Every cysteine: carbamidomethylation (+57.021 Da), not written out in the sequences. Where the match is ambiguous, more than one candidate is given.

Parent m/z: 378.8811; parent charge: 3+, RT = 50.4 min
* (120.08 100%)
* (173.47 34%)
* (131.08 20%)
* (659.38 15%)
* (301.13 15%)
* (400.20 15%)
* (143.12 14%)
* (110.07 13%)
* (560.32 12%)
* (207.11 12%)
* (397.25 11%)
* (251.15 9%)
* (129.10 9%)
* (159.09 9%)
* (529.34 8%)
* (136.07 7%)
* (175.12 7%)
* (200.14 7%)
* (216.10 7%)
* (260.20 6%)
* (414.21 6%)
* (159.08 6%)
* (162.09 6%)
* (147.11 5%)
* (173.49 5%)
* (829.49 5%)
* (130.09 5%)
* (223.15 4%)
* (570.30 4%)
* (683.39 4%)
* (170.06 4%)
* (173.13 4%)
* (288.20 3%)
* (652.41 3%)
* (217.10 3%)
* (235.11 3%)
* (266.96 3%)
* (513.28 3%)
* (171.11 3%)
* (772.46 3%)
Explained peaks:
immonium H: 110.07
immonium F: 120.08
y1-H2O: 129.10
y1-NH3: 130.09
int SA-CO: 131.08
immonium Y: 136.07
int GI-CO: 143.12
y1: 147.11
int SA: 159.08
int GI: 171.11
a2: 207.11
int SAG: 216.10
b2-H2O: 217.10
int HL-CO: 223.15
b2: 235.11
int HL: 251.15
y2: 260.20
int YH: 301.13
y3: 397.25
int VYH: 400.20
int YHL: 414.21
int IVYH: 513.28
y4: 560.32
y5: 659.38
y6: 772.46
y7: 829.49
ID: FSAGIVYHLK
Confidence: very strong
PTMs: none; Mass error: -1.6 ppm; Bonds covered: 8 of 9; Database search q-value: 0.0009; Taxon: Labeo rohita; Precursor neutral mass: 1133.621 Da; Order not fixed by the main ion series: F1-S2

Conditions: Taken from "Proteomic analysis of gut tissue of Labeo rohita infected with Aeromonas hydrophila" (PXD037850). The sample was sourced from Labeo rohita. Sample conditions: material: intestine tissue; treatment: vehicle (PBS injection); time: 48 hours post infection. Digested with trypsin. Which instrument and fragmentation? Orbitrap Fusion and HCD.